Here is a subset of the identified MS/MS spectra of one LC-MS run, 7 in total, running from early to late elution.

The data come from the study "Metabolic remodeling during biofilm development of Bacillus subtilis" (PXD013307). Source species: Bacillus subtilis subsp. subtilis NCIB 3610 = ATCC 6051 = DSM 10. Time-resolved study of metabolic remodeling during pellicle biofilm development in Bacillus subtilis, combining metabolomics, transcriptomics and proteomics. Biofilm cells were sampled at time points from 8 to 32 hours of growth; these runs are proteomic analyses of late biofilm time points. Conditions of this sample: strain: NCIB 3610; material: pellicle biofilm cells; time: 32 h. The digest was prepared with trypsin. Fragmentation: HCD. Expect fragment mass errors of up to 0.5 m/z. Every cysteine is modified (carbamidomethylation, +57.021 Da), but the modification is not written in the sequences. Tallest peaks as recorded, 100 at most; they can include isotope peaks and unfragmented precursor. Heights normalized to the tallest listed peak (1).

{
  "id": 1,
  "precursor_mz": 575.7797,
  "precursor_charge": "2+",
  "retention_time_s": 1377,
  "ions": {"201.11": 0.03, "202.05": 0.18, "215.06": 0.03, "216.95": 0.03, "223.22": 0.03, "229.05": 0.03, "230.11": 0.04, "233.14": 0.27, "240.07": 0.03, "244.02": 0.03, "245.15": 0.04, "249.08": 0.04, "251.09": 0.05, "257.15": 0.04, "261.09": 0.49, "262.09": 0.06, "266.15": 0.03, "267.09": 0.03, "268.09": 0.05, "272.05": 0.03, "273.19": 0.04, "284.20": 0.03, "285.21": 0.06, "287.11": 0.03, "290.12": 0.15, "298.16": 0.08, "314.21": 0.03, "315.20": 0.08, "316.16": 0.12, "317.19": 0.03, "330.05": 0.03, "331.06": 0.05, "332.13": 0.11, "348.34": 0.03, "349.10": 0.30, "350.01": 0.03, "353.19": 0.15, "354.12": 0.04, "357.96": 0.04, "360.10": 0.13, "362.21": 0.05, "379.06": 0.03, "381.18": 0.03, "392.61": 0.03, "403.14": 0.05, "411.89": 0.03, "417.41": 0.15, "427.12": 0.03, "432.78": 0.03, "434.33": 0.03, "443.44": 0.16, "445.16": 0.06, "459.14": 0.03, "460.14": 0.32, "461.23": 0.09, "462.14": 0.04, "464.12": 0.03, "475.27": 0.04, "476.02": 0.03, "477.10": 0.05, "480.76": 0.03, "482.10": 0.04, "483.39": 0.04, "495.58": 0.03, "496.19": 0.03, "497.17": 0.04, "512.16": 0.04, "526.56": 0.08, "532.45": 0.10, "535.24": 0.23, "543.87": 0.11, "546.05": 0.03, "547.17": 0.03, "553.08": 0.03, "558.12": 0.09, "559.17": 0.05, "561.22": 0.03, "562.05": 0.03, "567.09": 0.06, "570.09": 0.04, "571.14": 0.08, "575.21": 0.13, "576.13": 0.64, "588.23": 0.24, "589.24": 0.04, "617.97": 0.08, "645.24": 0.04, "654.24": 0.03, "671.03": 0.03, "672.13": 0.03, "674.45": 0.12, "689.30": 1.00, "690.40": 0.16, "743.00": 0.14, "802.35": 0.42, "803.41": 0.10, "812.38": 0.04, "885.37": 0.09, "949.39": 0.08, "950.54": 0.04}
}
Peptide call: SNM[Oxidation]ITQGIDR 0.99
Taxon: Bacillus subtilis
Annotation: 290.12 = y2+, 403.14 = y3+, 460.14 = y4+, 588.23 = y5+, 689.30 = y6+, 802.35 = y7+, 949.39 = y8+, 532.45 = y9++, 202.05 = b2+, 349.10 = b3+, 272.05 = y2-H2O+, 331.06 = b3-H2O+, 332.13 = b3-NH3+, 445.16 = b4-NH3+, 535.24 = a5+, 350.01 = b3+ iso1, 461.23 = y4+ iso1, 589.24 = y5+ iso1, 690.40 = y6+ iso1, 803.41 = y7+ iso1, 950.54 = y8+ iso1

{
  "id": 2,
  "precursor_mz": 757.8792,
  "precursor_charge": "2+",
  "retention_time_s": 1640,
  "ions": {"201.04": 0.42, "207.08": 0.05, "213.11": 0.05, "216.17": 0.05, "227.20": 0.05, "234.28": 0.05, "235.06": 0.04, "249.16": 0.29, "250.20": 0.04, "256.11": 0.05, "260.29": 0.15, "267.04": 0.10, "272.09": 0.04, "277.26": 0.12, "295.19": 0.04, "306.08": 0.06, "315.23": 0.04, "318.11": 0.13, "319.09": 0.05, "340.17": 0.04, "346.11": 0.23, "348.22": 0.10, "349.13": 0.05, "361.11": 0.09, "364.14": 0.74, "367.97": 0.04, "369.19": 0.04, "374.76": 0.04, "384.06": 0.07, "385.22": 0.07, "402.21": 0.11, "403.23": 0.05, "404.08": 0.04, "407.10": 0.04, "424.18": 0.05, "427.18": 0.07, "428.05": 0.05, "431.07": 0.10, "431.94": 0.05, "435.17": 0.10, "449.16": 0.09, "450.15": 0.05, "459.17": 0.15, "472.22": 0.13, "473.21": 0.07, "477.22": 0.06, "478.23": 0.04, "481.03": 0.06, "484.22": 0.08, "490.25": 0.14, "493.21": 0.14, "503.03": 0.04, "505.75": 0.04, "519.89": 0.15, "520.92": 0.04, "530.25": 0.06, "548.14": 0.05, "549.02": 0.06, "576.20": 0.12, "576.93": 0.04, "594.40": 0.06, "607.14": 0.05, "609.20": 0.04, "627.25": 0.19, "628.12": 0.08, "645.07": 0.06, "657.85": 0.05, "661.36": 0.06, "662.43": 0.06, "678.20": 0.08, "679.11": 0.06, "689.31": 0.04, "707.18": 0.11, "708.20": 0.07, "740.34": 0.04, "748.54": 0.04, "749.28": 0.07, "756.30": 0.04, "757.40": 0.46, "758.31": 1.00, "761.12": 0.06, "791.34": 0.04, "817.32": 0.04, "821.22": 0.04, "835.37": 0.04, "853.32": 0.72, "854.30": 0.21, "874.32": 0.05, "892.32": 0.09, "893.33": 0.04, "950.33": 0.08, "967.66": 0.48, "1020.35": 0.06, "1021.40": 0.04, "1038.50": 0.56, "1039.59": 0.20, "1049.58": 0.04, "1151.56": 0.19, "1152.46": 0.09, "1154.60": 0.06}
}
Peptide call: EAYIANPEHETLK 0.99
Taxon: Bacillus subtilis
Annotation: 260.29 = y2+, 361.11 = y3+, 490.25 = y4+, 627.25 = y5+, 853.32 = y7+, 427.18 = y7++, 967.66 = y8+, 484.22 = y8++, 1038.50 = y9+, 519.89 = y9++, 1151.56 = y10+, 576.20 = y10++, 657.85 = y11++, 201.04 = b2+, 364.14 = b3+, 477.22 = b4+, 548.14 = b5+, 1154.60 = b10+, 472.22 = y4-H2O+, 835.37 = y7-H2O+, 346.11 = b3-H2O+, 459.17 = b4-H2O+, 530.25 = b5-H2O+, 449.16 = a4+, 628.12 = y5+ iso1, 854.30 = y7+ iso1, 1039.59 = y9+ iso1, 1152.46 = y10+ iso1

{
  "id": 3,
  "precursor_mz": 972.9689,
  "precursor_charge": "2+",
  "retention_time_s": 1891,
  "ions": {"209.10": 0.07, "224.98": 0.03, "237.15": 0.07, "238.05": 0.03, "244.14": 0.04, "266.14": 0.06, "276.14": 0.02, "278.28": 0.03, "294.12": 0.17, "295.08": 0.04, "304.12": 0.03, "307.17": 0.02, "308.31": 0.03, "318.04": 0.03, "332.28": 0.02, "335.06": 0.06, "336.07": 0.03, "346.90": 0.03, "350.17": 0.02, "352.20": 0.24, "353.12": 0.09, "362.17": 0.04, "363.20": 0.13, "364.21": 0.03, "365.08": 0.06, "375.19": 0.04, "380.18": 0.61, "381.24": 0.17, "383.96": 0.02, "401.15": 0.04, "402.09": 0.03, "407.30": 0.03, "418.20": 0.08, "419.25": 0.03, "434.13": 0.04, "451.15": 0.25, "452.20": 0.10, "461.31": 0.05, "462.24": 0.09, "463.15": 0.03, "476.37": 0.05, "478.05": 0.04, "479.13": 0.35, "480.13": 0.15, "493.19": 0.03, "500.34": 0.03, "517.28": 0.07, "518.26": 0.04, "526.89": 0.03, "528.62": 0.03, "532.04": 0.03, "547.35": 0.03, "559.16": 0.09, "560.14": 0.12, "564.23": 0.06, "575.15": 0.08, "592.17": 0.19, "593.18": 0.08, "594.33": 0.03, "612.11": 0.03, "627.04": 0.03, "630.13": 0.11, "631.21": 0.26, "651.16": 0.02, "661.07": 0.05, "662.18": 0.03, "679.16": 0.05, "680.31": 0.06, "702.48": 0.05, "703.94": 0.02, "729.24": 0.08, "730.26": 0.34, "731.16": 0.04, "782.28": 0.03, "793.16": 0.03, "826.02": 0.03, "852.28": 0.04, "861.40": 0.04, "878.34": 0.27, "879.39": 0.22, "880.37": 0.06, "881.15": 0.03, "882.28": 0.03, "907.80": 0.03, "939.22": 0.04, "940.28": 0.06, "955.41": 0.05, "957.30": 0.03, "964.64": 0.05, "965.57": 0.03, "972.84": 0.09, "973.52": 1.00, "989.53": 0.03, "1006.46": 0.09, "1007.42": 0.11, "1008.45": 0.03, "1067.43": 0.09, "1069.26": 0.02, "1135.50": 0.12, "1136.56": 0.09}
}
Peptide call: NAGHVLSMEQPTYVNER 0.99
Taxon: Bacillus subtilis
Annotation: 304.12 = y2+, 418.20 = y3+, 517.28 = y4+, 680.31 = y5+, 878.34 = y7+, 1006.46 = y8+, 1135.50 = y9+, 380.18 = b4+, 479.13 = b5+, 592.17 = b6+, 1067.43 = b10+, 401.15 = y3-NH3+, 861.40 = y7-NH3+, 224.98 = b3-H2O+, 362.17 = b4-H2O+, 363.20 = b4-NH3+, 462.24 = b5-NH3+, 575.15 = b6-NH3+, 352.20 = a4+, 451.15 = a5+, 564.23 = a6+, 364.21 = b4-NH3+ iso1, 381.24 = b4+ iso1, 419.25 = y3+ iso1, 463.15 = b5-NH3+ iso1, 480.13 = b5+ iso1, 593.18 = b6+ iso1, 1136.56 = y9+ iso1

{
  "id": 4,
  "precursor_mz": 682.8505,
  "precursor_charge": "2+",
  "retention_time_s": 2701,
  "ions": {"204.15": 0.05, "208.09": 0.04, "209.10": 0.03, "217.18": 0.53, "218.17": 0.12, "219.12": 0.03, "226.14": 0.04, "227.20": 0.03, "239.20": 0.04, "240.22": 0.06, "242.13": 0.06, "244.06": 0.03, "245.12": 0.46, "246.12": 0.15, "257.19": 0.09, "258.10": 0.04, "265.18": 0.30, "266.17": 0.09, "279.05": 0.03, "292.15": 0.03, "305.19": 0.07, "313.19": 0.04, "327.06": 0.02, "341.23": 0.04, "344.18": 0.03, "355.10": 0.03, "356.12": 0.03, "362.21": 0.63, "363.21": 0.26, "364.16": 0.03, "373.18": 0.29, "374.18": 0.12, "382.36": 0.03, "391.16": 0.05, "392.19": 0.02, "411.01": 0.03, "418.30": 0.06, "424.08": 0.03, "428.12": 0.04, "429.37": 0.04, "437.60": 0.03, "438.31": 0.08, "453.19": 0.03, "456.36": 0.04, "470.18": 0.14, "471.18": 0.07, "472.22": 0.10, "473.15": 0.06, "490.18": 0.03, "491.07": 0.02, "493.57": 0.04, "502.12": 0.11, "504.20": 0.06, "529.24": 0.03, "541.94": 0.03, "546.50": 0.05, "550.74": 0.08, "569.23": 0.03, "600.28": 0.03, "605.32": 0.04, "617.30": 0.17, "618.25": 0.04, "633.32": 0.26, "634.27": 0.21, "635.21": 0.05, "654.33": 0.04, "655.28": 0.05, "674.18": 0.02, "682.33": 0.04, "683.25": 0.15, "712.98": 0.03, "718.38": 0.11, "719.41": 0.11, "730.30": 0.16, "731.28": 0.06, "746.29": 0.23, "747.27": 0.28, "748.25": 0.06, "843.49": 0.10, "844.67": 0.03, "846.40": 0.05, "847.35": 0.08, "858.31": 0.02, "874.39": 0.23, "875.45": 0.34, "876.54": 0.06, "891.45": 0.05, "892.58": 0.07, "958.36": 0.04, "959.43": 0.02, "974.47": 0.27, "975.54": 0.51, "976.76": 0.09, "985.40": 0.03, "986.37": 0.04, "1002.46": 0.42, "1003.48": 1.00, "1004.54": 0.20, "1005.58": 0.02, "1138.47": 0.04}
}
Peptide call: ENM[Oxidation]MLLAQLTGK 0.90
Taxon: Bacillus subtilis
Annotation: 204.15 = y2+, 305.19 = y3+, 418.30 = y4+, 617.30 = y6+, 843.49 = y8+, 974.47 = y9+, 244.06 = b2+, 391.16 = b3+, 529.24 = y5-NH3+, 600.28 = y6-NH3+, 226.14 = b2-H2O+, 373.18 = b3-H2O+, 504.20 = b4-H2O+, 730.30 = y7+ or b6-H2O+, 844.67 = y8+ iso1

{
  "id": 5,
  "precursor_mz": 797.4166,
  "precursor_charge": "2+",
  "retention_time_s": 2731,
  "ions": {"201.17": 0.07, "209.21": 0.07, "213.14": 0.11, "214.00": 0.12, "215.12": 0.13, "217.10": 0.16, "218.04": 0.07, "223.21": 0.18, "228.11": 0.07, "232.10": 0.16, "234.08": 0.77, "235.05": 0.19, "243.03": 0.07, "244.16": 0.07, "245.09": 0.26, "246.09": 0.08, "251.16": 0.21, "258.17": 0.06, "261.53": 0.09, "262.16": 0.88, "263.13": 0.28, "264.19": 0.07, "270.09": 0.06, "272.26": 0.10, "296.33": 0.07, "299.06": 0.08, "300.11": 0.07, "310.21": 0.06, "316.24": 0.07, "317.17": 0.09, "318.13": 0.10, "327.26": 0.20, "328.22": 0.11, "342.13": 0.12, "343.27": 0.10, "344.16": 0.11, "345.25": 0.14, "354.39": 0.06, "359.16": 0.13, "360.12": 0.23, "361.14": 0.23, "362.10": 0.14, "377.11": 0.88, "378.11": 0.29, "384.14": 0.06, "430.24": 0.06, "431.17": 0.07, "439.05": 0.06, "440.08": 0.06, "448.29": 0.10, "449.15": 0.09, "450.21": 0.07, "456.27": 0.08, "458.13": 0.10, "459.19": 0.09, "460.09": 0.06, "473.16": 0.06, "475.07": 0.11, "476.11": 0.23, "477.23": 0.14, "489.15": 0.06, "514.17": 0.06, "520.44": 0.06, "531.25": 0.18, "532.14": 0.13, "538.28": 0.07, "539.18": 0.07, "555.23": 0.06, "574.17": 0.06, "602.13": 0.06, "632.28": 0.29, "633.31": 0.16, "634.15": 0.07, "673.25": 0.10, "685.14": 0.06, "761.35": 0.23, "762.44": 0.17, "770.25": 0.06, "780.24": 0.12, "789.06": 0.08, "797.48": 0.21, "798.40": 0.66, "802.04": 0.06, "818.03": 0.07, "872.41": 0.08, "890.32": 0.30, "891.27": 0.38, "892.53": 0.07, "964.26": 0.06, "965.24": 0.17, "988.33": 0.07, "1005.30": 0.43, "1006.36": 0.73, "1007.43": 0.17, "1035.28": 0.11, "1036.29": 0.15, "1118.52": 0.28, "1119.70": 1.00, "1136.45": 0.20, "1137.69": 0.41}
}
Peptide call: SGSLITAYQALEQGR 0.90
Taxon: Bacillus subtilis
Annotation: 360.12 = y3+, 489.15 = y4+, 673.25 = y6+, 1136.45 = y10+, 345.25 = b4+, 458.13 = b5+, 342.13 = y3-H2O+, 1118.52 = y10-H2O+, 327.26 = b4-H2O+, 317.17 = a4+, 430.24 = a5+, 531.25 = a6+, 214.00 = b3-H2O+ or y2-H2O+, 215.12 = y2-NH3+ or b3-NH3+, 232.10 = b3+ or y2+

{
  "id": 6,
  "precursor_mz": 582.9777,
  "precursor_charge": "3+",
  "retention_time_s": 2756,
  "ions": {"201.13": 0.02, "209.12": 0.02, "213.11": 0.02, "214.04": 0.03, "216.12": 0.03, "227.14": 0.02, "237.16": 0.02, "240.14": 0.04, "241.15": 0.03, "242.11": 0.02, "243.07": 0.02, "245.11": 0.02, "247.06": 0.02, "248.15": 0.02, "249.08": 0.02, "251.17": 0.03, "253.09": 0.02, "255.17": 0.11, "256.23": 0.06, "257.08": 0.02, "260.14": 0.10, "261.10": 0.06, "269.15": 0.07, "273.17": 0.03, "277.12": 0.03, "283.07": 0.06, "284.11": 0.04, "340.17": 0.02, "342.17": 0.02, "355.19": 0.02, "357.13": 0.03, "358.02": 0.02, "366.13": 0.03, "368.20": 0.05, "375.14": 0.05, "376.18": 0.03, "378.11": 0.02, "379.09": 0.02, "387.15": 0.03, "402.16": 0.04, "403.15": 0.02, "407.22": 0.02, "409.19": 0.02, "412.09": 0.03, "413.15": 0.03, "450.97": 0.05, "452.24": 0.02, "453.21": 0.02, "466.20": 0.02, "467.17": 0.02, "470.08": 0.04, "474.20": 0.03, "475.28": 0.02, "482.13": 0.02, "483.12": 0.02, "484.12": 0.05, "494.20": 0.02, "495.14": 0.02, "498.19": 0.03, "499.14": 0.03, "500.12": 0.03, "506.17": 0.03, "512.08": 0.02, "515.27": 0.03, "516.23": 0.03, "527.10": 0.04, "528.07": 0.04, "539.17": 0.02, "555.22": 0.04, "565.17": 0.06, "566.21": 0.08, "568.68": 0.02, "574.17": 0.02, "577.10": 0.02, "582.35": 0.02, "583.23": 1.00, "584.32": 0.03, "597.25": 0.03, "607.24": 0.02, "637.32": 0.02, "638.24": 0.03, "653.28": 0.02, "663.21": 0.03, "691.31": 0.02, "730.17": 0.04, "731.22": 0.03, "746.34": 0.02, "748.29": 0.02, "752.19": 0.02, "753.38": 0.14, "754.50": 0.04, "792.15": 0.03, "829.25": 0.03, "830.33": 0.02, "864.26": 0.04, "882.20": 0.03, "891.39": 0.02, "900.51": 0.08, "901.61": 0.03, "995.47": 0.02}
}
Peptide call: QQFETNVFGVIHVTK 0.99
Taxon: Bacillus subtilis
Annotation: 248.15 = y2+, 484.12 = y4+, 597.25 = y5+, 753.38 = y7+, 900.51 = y8+, 450.97 = y8++, 748.29 = b6+, 730.17 = b6-H2O+, 754.50 = y7+ iso1, 901.61 = y8+ iso1

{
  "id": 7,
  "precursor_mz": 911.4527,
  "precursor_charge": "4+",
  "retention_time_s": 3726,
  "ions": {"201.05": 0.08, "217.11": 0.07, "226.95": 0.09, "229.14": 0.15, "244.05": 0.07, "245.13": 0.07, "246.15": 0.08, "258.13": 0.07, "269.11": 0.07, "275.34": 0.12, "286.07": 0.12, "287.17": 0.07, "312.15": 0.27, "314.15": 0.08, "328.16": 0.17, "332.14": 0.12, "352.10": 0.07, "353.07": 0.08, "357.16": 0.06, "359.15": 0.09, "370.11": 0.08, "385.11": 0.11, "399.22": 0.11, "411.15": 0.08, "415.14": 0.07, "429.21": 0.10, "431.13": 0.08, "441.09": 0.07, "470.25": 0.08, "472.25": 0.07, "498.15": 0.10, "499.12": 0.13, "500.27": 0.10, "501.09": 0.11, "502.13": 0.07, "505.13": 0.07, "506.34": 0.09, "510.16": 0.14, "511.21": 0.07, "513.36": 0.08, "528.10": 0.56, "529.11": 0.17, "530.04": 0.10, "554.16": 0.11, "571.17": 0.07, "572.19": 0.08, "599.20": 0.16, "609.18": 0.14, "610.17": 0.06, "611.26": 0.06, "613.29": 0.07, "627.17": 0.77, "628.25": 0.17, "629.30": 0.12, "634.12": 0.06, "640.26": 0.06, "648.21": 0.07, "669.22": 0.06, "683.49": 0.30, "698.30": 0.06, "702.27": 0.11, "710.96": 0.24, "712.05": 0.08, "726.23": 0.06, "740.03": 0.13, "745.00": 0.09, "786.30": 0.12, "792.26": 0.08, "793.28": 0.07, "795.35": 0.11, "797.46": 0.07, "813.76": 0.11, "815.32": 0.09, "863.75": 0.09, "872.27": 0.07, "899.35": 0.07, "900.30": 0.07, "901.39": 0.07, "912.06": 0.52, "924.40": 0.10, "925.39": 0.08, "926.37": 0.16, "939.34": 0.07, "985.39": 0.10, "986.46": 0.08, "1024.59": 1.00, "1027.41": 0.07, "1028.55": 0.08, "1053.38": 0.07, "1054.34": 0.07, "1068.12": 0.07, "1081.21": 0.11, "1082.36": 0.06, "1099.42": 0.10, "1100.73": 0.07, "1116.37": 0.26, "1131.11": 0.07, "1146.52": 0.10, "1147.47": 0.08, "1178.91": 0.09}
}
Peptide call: ISPMVTWGINPGMVLPVDSEVPAPESFSAEDDKK 0.99
Taxon: Bacillus subtilis
Annotation: 275.34 = y2+, 505.13 = y4+, 792.26 = y7+, 939.34 = y8+, 710.96 = y13++, 926.37 = y17++, 201.05 = b2+, 429.21 = b4+, 528.10 = b5+, 815.32 = b7+, 872.27 = b8+, 985.39 = b9+, 1099.42 = b10+, 258.13 = y2-NH3+, 411.15 = b4-H2O+, 510.16 = b5-H2O+, 627.17 = y11++ or b12++, 529.11 = b5+ iso1